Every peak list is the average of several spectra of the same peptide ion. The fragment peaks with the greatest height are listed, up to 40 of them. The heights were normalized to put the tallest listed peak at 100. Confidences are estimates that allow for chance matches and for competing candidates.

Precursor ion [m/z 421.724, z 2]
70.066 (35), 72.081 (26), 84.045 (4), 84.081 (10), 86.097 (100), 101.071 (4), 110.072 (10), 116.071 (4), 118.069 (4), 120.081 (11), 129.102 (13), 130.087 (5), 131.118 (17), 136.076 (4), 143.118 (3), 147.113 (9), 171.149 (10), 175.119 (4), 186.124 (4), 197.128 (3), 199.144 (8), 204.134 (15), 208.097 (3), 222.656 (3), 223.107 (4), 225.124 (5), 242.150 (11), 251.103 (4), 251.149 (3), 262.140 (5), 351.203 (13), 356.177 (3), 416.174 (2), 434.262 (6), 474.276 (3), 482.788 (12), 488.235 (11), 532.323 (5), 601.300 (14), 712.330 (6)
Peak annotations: y1 147.113, y2 204.134, y3 351.203, y5 601.300, b2 242.150, y1-H2O 129.102, y1-NH3 130.087, y2-H2O 186.124, y6-NH3 712.330, y6-H2O++ 356.177, b2-NH3 225.124, int SY-CO 223.107, int SY 251.103, Q-NH3 immonium 84.045, K-NH3 immonium 84.081, L/I immonium 86.097, Q immonium 101.071, F immonium 120.081, Y immonium 136.076
Assignment: LQSYFGK 99%
Mods: none; Explained intensity: 57%; Bond coverage: 4 of 6; Order not fixed by the main ion series: L1-Q2, S3-Y4

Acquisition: This sample is of Escherichia coli origin. The method of fragmentation was HCD.